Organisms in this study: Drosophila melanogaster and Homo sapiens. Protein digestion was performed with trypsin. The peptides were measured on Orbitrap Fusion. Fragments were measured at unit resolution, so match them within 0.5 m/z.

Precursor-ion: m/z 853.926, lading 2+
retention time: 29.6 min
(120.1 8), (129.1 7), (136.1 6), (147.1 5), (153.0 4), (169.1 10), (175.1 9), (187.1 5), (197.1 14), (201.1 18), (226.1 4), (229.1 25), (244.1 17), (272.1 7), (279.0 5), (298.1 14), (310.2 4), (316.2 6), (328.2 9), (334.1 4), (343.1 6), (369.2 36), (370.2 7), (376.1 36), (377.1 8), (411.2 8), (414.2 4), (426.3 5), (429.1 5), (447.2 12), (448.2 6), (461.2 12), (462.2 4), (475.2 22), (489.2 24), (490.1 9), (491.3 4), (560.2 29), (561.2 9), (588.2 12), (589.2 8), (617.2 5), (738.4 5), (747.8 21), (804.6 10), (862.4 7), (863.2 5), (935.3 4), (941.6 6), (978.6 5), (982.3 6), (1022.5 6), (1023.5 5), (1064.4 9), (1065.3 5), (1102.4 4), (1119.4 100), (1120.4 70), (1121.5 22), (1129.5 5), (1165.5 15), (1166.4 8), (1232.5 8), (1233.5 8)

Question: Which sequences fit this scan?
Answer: VPMFLPSSC(+57.02)LTMAPR
How sure: confident
Competing matches: none found

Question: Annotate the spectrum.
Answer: 120.1 imm. F, 169.1 a2, 175.1 y1, 197.1 b2, 272.1 y2, 310.2 b3-H2O, 328.2 b3, 343.1 y3, 447.2 a4, 475.2 b4, 560.2 a5 or y10++, 588.2 b5, 804.6 y14++, 935.3 y8, 1022.5 y9, 1023.5 y9 isotope, 1102.4 y10-NH3, 1119.4 y10, 1120.4 y10 isotope, 1232.5 y11

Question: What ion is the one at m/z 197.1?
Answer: Peak m/z 197.1 -> b2: the first 2 residues (VP), charge 1+.

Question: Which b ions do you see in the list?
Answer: b2, b3, b4 and b5.